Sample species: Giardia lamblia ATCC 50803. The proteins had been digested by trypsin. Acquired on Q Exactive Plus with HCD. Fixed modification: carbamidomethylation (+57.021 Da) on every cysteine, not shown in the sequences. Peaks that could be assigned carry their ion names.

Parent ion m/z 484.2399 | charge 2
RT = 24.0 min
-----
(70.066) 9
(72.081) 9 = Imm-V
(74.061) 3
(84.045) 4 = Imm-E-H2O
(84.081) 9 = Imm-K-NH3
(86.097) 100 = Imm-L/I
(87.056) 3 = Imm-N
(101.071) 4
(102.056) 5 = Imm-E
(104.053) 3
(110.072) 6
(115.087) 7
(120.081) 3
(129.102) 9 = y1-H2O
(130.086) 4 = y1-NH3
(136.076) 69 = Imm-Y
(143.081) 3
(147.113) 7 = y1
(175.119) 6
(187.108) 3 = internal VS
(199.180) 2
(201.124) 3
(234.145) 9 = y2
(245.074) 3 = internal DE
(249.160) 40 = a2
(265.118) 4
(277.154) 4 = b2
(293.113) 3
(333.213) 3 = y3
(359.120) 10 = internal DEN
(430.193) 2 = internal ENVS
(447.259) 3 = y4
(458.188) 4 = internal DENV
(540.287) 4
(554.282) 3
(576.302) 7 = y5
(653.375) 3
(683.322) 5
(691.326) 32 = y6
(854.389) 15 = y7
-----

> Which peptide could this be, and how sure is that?
LYDENVSK
Estimated probability: 99%

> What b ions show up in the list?
b2.